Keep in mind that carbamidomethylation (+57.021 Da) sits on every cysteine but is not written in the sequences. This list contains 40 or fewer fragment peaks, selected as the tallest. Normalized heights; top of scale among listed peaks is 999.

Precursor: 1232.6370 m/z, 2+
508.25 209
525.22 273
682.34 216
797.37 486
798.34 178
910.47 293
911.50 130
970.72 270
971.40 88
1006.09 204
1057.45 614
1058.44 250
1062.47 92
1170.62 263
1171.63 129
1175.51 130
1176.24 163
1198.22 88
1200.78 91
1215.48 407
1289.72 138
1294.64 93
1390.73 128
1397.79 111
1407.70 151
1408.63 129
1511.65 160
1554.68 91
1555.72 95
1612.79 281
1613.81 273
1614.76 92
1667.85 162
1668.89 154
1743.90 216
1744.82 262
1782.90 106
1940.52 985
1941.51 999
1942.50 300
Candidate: NPEIAPVMTNNLLFIDTSAFTR
ID confidence: 90%
PTMs: none; Theoretical neutral mass: 2463.2468 Da; Mass error: +5.1 ppm; Intensity explained: 65%; Bond coverage: 13 of 21; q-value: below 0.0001; Precursor neutral mass: 2463.259 Da; Order taken from the database: P2-E3, P6-V7, N11-L12, T17-R22
Peaks accounted for: 1057.45 [y9+] | 797.37 [y7+] | 910.47 [y8+] | 1612.79 [y14+] | 525.22 [b5+] | 1613.81 [y14+ isotope] | 970.72 [y17++] | 1170.62 [y10+] | 1744.82 [y15+ isotope] | 1058.44 [y9+ isotope] | 1743.90 [y15+] | 682.34 [y6+] | 508.25 [b5-NH3+] | 1006.09 [y18++] | 798.34 [y7+ isotope] | 1667.85 [b15+] | 1511.65 [y13+] | 1668.89 [b15+ isotope] | 1407.70 [b13+] | 911.50 [y8+ isotope] | 1175.51 [y21++] | 1408.63 [b13+ isotope] | 1171.63 [y10+ isotope] | 1390.73 [b13-NH3+] | 1397.79 [y12+] | 1782.90 [b16+] | 1555.72 [b14+ isotope] | 1294.64 [b12+] | 1062.47 [y19++] | 1554.68 [b14+]

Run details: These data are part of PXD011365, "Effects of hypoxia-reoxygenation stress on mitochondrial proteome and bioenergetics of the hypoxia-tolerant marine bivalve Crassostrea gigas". Species: Magallana gigas. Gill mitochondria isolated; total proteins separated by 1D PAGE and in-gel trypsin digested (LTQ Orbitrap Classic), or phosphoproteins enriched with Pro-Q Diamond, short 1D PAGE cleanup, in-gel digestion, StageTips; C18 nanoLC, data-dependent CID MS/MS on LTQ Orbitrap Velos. Sample details: material: gill mitochondria; extract: phosphoprotein-enriched mitochondrial proteins. For digestion, trypsin was used. Fragment tolerance: 0.5 m/z.